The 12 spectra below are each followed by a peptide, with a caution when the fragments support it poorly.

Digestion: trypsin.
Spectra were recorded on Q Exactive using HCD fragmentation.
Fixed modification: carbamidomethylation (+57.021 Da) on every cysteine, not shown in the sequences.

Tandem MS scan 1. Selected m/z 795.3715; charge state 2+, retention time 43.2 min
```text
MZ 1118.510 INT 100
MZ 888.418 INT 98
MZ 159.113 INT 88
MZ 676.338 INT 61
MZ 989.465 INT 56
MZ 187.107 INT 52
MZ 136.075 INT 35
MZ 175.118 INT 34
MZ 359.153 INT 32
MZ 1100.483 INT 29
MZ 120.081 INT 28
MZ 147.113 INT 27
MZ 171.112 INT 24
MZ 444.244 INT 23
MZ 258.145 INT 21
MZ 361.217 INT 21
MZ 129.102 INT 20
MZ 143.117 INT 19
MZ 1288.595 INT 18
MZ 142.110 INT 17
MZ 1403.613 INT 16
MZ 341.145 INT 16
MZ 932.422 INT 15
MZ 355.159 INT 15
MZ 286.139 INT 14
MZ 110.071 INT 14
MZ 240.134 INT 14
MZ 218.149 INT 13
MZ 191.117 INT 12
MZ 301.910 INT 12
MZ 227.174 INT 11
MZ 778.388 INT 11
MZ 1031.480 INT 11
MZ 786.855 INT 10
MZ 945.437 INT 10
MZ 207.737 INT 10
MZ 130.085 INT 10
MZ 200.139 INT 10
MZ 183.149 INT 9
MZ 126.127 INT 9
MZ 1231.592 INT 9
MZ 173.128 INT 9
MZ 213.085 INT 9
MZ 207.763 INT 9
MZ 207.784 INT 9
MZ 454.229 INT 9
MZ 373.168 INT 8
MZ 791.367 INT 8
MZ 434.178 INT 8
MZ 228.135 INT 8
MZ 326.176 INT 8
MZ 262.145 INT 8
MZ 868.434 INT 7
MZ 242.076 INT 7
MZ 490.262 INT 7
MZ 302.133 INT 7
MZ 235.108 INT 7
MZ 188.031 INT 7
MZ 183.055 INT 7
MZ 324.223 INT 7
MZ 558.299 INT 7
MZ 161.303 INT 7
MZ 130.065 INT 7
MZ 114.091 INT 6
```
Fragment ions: GI-CO internal (143.12), a2+ (159.11), GI internal (171.11), y1+ (175.12), b2+ (187.11), PD internal (213.09), DGI internal (286.14), b3+ (302.13), b4-H2O+ (341.15), b4+ (359.15), y3+ (361.22), b5-H2O+ (454.23), y4+ (490.26), y5+ (676.34), p-NH3++ (786.86), y6+ (791.37), y7+ (888.42), y8+ (989.47), b10+ (1100.48), y9+ (1118.51), y10+ (1231.59), y11+ (1288.60)
Proposed peptide: SVDGIETPDWESVR
Reliability: probable, 90%
Not ruled out: none close
Explained intensity: 59%; Precursor neutral mass: 1588.728 Da

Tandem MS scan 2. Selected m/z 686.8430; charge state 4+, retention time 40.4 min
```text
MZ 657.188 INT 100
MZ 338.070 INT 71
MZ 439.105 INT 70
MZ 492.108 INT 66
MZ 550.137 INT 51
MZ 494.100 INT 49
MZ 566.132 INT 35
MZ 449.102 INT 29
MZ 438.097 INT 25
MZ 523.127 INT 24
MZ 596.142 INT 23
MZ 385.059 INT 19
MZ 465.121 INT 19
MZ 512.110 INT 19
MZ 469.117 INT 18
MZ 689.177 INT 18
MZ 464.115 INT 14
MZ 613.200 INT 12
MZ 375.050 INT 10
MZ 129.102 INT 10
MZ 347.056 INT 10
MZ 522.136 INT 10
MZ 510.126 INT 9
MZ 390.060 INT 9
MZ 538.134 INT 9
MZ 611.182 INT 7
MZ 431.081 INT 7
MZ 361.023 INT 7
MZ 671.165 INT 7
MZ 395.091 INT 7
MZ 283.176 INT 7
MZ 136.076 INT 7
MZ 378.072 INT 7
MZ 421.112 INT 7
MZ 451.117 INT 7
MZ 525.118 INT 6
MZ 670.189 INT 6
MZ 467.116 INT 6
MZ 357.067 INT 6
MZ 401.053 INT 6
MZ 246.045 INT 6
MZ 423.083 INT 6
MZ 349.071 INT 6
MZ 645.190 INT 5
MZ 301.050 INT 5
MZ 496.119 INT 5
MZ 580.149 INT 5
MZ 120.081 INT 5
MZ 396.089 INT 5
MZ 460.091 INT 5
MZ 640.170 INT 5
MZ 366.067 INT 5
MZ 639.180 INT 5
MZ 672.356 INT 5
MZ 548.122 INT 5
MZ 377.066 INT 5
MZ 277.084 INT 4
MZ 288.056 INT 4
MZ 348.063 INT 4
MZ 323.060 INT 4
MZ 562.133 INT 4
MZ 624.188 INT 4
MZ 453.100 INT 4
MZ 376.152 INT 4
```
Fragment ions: immonium F (120.08), y1-H2O+ (129.10), immonium Y (136.08), b2+ (277.08), b3+ (376.15), y6+ (672.36)
Proposed peptide: M[Oxidation]EVFNAPGKPTVVVDYAHTPDALEK
Reliability: possible, 60%
Not ruled out: none close
Precursor neutral mass: 2743.343 Da

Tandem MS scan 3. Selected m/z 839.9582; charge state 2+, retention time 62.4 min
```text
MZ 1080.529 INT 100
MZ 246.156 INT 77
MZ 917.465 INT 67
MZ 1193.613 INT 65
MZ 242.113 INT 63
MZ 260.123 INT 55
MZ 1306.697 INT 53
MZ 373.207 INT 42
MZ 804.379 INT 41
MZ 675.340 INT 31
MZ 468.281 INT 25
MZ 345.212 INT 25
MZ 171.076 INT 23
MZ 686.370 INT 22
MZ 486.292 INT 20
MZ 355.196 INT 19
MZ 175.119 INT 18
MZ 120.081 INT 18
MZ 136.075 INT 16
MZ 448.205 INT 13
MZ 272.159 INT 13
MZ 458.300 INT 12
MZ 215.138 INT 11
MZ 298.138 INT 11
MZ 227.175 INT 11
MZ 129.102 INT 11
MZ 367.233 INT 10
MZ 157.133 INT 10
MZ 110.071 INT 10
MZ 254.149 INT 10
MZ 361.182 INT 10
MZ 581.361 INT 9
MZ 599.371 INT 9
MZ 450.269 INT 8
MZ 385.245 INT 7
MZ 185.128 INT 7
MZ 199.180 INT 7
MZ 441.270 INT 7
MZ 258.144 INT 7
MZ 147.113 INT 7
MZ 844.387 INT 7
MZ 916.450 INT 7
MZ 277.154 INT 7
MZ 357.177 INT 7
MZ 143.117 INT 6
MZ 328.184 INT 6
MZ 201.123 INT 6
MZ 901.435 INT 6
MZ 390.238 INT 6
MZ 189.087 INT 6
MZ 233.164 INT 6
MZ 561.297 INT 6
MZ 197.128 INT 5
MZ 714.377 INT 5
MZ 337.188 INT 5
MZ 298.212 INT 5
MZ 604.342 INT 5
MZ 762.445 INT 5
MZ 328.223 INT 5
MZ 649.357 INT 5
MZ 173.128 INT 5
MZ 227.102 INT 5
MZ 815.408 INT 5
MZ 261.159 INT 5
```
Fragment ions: immonium Y (136.08), AI-CO internal (157.13), b2-H2O+ (171.08), IS-CO internal (173.13), y1+ (175.12), AI internal (185.13), b2+ (189.09), IL-CO internal (199.18), IS internal (201.12), IL internal (227.18), b3-H2O+ (242.11), y2+ (246.16), SAI-H2O internal (254.15), b3+ (260.12), SAI internal (272.16), LY internal (277.15), AIL internal (298.21), a4+ (345.21), b4-H2O+ (355.20), LEN internal (357.18), y3+ (361.18), b4+ (373.21), SAIL internal (385.25), LLY internal (390.24), a5+ (458.30), b5-H2O+ (468.28), b5+ (486.29), y5+ (561.30), b6-H2O+ (581.36), b6+ (599.37), y6+ (675.34), b7+ (762.45), y7+ (804.38), y8+ (917.47), y9+ (1080.53), y10+ (1193.61), y11+ (1306.70)
Proposed peptide: TSAILLYLENISDAR
Reliability: confident, 99%
Not ruled out: none close
Explained intensity: 81%; Precursor neutral mass: 1677.902 Da

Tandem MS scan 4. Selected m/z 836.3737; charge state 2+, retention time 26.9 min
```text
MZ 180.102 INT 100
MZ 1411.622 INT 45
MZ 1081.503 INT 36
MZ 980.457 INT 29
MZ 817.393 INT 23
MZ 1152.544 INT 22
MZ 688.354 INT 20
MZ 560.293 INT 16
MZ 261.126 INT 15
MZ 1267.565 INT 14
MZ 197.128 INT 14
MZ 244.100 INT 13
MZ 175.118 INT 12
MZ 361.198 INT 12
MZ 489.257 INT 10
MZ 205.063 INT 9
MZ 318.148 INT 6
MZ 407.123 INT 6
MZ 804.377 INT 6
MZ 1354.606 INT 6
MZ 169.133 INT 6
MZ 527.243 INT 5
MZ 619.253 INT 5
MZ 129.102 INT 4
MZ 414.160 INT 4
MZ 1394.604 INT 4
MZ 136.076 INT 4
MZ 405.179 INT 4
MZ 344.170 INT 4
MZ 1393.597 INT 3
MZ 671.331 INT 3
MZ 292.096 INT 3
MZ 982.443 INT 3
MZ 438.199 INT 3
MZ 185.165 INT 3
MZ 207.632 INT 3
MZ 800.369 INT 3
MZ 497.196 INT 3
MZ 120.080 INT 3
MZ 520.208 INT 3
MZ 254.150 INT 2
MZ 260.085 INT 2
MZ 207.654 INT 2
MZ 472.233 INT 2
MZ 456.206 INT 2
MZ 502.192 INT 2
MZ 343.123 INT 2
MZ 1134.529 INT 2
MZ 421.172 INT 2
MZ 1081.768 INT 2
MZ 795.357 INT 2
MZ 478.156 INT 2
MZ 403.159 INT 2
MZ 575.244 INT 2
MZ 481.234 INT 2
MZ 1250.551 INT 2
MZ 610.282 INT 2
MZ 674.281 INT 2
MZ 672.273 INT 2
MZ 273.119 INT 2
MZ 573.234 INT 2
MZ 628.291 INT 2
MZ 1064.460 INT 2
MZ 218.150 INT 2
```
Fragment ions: immonium Y (136.08), y1+ (175.12), b2-CH4SO+ (197.13), M[Oxidation]G internal (205.06), b3-CH4SO+ (254.15), b2+ (261.13), M[Oxidation]GS internal (292.10), b3+ (318.15), y2-NH3+ (344.17), y2+ (361.20), YEQ-H2O internal (403.16), b4+ (405.18), M[Oxidation]GSD internal (407.12), YEQ internal (421.17), b5-CH4SO+ (456.21), y3-NH3+ (472.23), y3+ (489.26), b5-H2O+ (502.19), b5+ (520.21), b6-CH4SO+ (527.24), y4+ (560.29), b6-H2O+ (573.23), b7-CH4SO+ (628.29), y5-NH3+ (671.33), b7-H2O+ (674.28), y5+ (688.35), y6-NH3+ (800.37), p-CH4SO++ (804.38), y6+ (817.39), y7+ (980.46), y8+ (1081.50), y9-H2O+ (1134.53), y9+ (1152.54), y10-NH3+ (1250.55), y10+ (1267.57), y11+ (1354.61), y12-NH3+ (1394.60), y12+ (1411.62)
Proposed peptide: LM[Oxidation]GSDATYEQAQWR
Reliability: confident, 99%
Not ruled out: none close
Explained intensity: 67%; Precursor neutral mass: 1670.733 Da

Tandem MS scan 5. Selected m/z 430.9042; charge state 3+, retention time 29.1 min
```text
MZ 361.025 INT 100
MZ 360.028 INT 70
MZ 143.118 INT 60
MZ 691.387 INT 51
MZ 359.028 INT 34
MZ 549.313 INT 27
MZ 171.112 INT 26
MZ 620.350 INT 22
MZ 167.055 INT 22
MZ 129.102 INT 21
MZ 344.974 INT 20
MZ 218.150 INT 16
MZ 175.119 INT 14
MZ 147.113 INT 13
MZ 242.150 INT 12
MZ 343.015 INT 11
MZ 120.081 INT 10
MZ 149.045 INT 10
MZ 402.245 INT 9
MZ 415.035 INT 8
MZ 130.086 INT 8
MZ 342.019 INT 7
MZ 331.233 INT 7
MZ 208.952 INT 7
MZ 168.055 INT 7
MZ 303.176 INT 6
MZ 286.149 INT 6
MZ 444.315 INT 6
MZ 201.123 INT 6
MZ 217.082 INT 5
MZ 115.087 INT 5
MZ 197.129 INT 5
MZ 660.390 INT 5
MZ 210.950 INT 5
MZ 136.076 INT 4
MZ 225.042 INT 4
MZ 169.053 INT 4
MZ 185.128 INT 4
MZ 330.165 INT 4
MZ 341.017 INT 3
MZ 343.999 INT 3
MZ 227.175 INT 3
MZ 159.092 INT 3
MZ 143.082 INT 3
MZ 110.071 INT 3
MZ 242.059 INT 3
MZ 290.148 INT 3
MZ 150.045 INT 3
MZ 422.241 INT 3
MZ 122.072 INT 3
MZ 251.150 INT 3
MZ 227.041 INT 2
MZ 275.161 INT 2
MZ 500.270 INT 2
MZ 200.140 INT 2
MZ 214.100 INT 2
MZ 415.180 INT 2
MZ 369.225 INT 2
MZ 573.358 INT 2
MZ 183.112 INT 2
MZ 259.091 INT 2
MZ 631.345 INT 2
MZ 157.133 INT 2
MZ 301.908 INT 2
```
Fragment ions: y1-H2O+ (129.10), y1-NH3+ (130.09), y1+ (147.11), y2-H2O+ (200.14), y2-NH3+ (201.12), y2+ (218.15), y3+ (331.23), y4+ (444.32), b4+ (500.27), y5+ (573.36), y6+ (660.39)
Proposed peptide: LKEEMSEILAK
Reliability: probable, 90%
Not ruled out: none close
Explained intensity: 12%; Precursor neutral mass: 1289.691 Da

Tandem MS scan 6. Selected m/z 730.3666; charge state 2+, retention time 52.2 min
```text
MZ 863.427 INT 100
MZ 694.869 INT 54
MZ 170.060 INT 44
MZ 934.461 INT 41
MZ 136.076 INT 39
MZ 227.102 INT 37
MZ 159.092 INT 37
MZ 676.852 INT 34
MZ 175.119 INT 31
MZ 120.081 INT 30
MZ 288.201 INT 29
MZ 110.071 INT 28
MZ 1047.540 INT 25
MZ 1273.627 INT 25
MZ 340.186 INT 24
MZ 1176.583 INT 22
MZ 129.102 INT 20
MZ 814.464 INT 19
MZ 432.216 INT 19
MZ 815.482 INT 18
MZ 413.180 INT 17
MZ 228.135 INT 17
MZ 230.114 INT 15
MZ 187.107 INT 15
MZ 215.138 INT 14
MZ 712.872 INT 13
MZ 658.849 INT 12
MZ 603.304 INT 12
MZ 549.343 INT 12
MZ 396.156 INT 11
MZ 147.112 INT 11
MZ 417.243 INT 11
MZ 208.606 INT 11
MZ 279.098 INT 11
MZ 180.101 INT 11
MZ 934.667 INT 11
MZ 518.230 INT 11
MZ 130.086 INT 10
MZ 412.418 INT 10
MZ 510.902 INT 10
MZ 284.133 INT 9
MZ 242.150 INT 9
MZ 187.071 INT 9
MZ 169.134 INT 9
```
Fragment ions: immonium Y (136.08), immonium W (159.09), y1+ (175.12), AD internal (187.07), PE internal (227.10), b2+ (284.13), y2+ (288.20), PEL internal (340.19), b3+ (413.18), y3+ (417.24), y7++ (432.22), y5+ (603.30), y7+ (863.43), y8+ (934.46), y9+ (1047.54), y10+ (1176.58), y11+ (1273.63)
Proposed peptide: WPELAPYADELR
Reliability: confident, 99%
Not ruled out: none close
Explained intensity: 51%; Precursor neutral mass: 1458.719 Da

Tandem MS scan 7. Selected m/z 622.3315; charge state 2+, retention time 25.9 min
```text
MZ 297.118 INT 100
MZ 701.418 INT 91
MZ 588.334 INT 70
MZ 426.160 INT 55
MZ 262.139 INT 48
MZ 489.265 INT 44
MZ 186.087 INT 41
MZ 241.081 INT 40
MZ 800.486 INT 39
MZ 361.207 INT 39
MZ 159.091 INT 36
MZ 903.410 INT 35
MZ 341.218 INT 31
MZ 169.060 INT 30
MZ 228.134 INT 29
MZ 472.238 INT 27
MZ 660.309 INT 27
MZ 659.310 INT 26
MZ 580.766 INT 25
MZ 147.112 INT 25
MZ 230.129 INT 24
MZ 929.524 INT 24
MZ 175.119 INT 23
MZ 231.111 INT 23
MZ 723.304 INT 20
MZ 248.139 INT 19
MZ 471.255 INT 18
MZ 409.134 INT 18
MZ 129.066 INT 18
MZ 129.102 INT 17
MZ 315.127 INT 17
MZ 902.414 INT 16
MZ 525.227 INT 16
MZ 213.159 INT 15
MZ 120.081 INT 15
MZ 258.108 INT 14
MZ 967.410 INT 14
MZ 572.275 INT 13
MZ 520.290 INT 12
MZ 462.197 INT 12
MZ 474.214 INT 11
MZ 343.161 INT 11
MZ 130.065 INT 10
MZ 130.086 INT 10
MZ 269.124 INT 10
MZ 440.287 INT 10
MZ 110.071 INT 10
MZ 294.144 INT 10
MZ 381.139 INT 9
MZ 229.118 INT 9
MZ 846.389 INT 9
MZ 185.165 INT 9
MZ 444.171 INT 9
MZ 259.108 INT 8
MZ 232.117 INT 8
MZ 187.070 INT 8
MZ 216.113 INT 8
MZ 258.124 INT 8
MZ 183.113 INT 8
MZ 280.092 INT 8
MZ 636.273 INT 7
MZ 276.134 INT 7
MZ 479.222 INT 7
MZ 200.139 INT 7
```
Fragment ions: y1-H2O+ (129.10), y1-NH3+ (130.09), y1+ (147.11), b2-H2O+ (169.06), VI-CO internal (185.17), GQ internal (186.09), b2+ (187.07), VQ-CO internal (200.14), VI internal (213.16), VQ internal (228.13), EV internal (229.12), QE internal (258.11), y2+ (262.14), b3-H2O+ (297.12), b3+ (315.13), IVQ internal (341.22), QVD internal (343.16), y3+ (361.21), b4-H2O+ (426.16), VIVQ internal (440.29), b4+ (444.17), y4-H2O+ (471.26), y4-NH3+ (472.24), y4+ (489.27), y9-H2O++ (520.29), b5-H2O+ (525.23), y5+ (588.33), y6+ (701.42), y7+ (800.49), y8+ (929.52)
Proposed peptide: EGQEVIVQVDK
Reliability: confident, 99%
Not ruled out: none close
Explained intensity: 62%; Precursor neutral mass: 1242.648 Da

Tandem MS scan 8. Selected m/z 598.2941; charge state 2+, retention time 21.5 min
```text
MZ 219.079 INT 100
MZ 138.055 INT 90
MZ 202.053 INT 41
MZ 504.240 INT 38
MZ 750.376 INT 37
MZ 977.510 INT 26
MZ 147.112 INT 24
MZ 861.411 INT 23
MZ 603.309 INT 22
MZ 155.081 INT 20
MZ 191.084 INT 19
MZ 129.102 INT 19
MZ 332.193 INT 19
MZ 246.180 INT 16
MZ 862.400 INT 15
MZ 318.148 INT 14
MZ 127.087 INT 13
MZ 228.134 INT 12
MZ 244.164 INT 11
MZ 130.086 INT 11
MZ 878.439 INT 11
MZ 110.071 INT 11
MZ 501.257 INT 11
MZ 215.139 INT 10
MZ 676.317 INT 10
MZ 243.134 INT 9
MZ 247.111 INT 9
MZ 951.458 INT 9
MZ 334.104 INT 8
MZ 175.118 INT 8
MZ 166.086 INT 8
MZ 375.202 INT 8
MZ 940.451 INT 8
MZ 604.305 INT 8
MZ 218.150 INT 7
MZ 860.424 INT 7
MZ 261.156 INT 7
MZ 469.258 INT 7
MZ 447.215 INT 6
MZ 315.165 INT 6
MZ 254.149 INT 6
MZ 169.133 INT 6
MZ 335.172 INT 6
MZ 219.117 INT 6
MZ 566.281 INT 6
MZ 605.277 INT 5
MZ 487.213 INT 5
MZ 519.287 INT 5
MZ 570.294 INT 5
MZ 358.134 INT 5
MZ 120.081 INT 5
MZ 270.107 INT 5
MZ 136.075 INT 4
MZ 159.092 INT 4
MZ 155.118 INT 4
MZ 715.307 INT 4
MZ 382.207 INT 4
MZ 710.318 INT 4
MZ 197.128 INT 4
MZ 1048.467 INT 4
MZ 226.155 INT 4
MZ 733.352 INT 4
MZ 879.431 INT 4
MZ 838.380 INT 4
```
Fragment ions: immonium F (120.08), y1-H2O+ (129.10), y1-NH3+ (130.09), y1+ (147.11), b2-CH4SO+ (155.08), a2+ (191.08), y2+ (218.15), b2+ (219.08), M[Oxidation]V-CO internal (219.12), VQ internal (228.13), M[Oxidation]V internal (247.11), b3-CH4SO+ (254.15), y3-NH3+ (315.17), b3+ (318.15), y3+ (332.19), GDNA internal (358.13), VQF internal (375.20), b4-CH4SO+ (382.21), y4+ (447.22), y5-NH3+ (487.21), y5+ (504.24), y6+ (603.31), y7-NH3+ (733.35), y7+ (750.38), y8-H2O+ (860.42), y8-NH3+ (861.41), y8+ (878.44), y9+ (977.51)
Proposed peptide: AM[Oxidation]VQFVGDNAK
Reliability: confident, 99%
Not ruled out: none close
Explained intensity: 56%; Precursor neutral mass: 1194.574 Da

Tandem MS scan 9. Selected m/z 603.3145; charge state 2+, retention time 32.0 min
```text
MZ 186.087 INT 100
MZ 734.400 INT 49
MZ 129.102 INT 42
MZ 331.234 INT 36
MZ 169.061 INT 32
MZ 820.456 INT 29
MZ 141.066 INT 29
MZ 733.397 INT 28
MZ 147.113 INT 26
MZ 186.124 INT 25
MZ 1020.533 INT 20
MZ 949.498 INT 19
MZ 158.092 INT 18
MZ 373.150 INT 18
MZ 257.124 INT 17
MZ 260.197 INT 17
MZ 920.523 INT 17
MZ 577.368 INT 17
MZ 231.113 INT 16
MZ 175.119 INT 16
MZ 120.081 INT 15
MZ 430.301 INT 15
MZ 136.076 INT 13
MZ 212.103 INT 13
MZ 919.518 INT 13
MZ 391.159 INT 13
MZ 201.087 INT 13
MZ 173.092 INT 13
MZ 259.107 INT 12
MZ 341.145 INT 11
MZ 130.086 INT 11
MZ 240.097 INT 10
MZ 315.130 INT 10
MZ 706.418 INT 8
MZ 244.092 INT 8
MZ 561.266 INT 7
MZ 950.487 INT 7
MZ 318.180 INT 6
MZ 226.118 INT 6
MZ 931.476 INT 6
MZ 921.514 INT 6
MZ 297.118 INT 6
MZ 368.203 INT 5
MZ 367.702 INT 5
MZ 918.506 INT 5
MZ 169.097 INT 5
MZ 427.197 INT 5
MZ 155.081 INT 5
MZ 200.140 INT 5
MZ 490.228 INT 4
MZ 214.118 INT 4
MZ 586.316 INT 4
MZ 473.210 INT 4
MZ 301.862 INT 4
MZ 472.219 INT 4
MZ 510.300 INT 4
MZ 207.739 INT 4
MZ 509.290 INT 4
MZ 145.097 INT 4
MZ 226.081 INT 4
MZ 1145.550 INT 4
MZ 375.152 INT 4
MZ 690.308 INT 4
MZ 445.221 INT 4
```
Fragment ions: immonium F (120.08), y1-H2O+ (129.10), y1-NH3+ (130.09), y1+ (147.11), a2+ (158.09), b2-NH3+ (169.06), AE-CO internal (173.09), b2+ (186.09), AE internal (201.09), EN-H2O internal (226.08), b3-NH3+ (240.10), EN internal (244.09), b3+ (257.12), y2+ (260.20), NAE-H2O internal (297.12), NAE internal (315.13), FVA internal (318.18), y3+ (331.23), NEF-H2O internal (373.15), NEF internal (391.16), y4+ (430.30), NEFV internal (490.23), y5+ (577.37), y6+ (706.42), y7+ (820.46), y8+ (949.50), y9+ (1020.53)
Proposed peptide: ANAENEFVALK
Reliability: confident, 99%
Not ruled out: none close
Explained intensity: 59%; Precursor neutral mass: 1204.614 Da

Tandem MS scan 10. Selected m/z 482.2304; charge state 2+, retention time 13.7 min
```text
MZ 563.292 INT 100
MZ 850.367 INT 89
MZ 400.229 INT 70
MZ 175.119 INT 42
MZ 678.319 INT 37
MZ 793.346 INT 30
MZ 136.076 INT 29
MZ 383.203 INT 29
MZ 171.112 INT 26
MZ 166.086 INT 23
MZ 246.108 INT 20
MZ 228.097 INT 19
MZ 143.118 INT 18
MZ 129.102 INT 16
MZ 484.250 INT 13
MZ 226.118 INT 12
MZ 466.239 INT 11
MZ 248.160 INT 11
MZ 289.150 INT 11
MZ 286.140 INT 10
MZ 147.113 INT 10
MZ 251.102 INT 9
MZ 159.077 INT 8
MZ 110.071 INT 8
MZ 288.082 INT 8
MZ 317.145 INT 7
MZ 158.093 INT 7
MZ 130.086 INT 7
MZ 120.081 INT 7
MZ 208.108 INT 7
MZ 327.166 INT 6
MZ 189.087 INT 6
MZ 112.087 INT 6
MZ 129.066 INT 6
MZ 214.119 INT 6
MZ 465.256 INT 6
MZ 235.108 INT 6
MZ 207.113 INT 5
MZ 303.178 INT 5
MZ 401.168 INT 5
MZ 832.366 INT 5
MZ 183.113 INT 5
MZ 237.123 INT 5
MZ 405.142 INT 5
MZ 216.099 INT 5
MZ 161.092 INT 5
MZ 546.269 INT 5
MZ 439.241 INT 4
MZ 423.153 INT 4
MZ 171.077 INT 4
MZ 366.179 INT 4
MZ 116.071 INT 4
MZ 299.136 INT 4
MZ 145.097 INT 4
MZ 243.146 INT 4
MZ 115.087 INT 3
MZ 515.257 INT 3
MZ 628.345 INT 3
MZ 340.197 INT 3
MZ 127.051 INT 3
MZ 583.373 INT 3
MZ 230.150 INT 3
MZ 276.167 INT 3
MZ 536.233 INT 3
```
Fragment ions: immonium R-NH3 (112.09), immonium Y (136.08), a2+ (143.12), y1-NH3+ (158.09), b2+ (171.11), y1+ (175.12), PQ internal (226.12), b3+ (286.14), GDD internal (288.08), y2+ (303.18), y3-NH3+ (383.20), y3+ (400.23), b4+ (401.17), y4-NH3+ (546.27), y4+ (563.29), y5+ (678.32), y6+ (793.35), y7+ (850.37)
Proposed peptide: LGDDYPQR
Reliability: confident, 99%
Not ruled out: none close
Explained intensity: 62%; Precursor neutral mass: 962.446 Da

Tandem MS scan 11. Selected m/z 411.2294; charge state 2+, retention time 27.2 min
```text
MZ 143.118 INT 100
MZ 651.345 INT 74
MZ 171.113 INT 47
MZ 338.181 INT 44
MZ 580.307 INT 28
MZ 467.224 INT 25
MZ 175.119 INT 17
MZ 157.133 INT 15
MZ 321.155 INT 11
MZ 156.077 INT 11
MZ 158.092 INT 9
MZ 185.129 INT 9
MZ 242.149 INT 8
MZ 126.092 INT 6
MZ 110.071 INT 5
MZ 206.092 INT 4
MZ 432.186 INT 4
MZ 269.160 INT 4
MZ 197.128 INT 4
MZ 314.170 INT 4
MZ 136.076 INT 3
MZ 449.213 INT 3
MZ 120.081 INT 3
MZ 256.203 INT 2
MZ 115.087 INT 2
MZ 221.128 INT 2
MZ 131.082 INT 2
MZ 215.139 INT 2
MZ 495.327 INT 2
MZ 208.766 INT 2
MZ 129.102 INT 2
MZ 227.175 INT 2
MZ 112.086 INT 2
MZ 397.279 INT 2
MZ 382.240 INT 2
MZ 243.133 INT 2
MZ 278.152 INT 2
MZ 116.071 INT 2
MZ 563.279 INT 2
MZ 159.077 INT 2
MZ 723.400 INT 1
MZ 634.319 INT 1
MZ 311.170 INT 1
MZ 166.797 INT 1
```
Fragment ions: immonium R-NH3 (112.09), immonium Y (136.08), a2+ (143.12), LA-CO internal (157.13), y1-NH3+ (158.09), b2+ (171.11), y1+ (175.12), LA internal (185.13), LE-CO internal (215.14), b3+ (242.15), LE internal (243.13), ALE internal (314.17), y2-NH3+ (321.16), y2+ (338.18), y3-H2O+ (449.21), y3+ (467.22), y4-NH3+ (563.28), y4+ (580.31), y5-NH3+ (634.32), y5+ (651.35)
Proposed peptide: GLALEYR
Reliability: confident, 99%
Not ruled out: none close
Explained intensity: 86%; Precursor neutral mass: 820.444 Da

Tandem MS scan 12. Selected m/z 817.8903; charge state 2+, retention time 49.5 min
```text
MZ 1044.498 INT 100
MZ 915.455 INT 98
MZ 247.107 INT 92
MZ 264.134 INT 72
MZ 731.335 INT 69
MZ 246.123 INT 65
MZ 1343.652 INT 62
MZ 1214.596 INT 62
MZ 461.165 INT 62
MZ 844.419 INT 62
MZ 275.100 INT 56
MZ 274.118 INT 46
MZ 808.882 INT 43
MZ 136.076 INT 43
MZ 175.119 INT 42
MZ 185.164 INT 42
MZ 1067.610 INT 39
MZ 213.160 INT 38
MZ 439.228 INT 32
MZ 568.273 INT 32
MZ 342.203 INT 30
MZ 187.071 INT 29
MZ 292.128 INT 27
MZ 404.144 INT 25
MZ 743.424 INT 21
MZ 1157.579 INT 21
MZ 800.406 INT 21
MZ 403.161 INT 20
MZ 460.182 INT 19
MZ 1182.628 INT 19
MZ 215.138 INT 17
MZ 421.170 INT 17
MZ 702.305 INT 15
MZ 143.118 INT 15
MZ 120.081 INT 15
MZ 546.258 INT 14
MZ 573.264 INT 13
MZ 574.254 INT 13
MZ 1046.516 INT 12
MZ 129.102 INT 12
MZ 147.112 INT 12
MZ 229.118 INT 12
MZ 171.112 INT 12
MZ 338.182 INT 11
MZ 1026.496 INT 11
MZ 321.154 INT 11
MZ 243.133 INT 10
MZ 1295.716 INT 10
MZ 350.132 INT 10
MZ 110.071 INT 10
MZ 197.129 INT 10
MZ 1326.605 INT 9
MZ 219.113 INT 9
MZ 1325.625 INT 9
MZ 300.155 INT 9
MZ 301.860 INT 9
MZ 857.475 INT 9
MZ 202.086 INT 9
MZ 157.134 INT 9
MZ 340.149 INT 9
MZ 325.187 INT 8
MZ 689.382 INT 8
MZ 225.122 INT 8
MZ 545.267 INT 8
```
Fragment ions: immonium Y (136.08), GL-CO internal (143.12), GL internal (171.11), y1+ (175.12), EG internal (187.07), LE-CO internal (215.14), LE-H2O internal (225.12), LE internal (243.13), a2+ (264.13), b2-H2O+ (274.12), b2-NH3+ (275.10), b2+ (292.13), EGL internal (300.16), y2-NH3+ (321.15), y2+ (338.18), YEG internal (350.13), b3-H2O+ (403.16), b3-NH3+ (404.14), b3+ (421.17), y3+ (439.23), b4-H2O+ (460.18), b4-NH3+ (461.17), y4+ (568.27), b5-H2O+ (573.26), b5-NH3+ (574.25), b6-H2O+ (702.31), y5+ (731.34), p-H2O++ (808.88), y6+ (844.42), y7+ (915.46), y8-H2O+ (1026.50), y8+ (1044.50), y9+ (1157.58), y10+ (1214.60), y11-H2O+ (1325.63), y11-NH3+ (1326.61), y11+ (1343.65)
Proposed peptide: QYEGLEALYETYR
Reliability: confident, 99%
Not ruled out: none close
Explained intensity: 69%; Precursor neutral mass: 1633.766 Da